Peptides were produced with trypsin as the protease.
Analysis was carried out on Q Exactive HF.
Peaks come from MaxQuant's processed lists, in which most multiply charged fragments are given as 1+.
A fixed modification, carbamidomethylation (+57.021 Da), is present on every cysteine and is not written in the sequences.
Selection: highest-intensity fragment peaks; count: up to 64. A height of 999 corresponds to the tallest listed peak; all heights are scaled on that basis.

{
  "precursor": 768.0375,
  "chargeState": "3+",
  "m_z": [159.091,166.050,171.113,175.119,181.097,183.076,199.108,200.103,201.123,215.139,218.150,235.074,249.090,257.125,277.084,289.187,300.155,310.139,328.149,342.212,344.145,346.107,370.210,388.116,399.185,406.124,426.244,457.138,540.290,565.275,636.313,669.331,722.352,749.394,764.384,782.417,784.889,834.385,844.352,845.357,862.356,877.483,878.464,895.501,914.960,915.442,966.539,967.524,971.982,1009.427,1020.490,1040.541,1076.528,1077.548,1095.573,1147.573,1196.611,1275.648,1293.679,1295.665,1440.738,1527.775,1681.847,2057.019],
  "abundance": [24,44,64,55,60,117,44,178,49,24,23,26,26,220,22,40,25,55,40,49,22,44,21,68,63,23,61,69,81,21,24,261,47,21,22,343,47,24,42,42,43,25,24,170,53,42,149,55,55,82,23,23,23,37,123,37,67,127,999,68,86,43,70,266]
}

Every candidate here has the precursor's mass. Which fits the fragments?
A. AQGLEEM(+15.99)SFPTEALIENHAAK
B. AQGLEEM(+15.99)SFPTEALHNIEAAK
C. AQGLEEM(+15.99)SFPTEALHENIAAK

A, which is AQGLEEM(+15.99)SFPTEALIENHAAK.

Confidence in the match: almost certain
Ions assigned: 218.150 is y2 | 289.187 is y3 | 426.244 is y4 | 540.290 is y5 | 669.331 is y6 | 782.417 is y7 | 895.501 is y8 | 966.539 is y9 | 1095.573 is y10 | 1196.611 is y11 | 1293.679 is y12 | 1440.738 is y13 | 1527.775 is y14 | 764.384 is y14 2+ | 200.103 is b2 | 257.125 is b3 | 370.210 is b4 | 862.356 is b8 | 1009.427 is b9 | 201.123 is y2-NH3 | 877.483 is y8-H2O | 878.464 is y8-NH3 | 1077.548 is y10-H2O | 1275.648 is y12-H2O | 183.076 is b2-NH3 | 844.352 is b8-H2O | 342.212 is a4 | 171.113 is internal GL | 181.097 is internal PT-H2O | 199.108 is internal PT | 235.074 is internal M(+15.99)S | 249.090 is internal EM(+15.99)-CO | 277.084 is internal EM(+15.99) | 300.155 is internal GLE | 310.139 is internal PTE-H2O | 328.149 is internal PTE | 388.116 is internal EEM(+15.99)-H2O | 399.185 is internal PTEA | 406.124 is internal EEM(+15.99) | 845.357 is b8-H2O M+1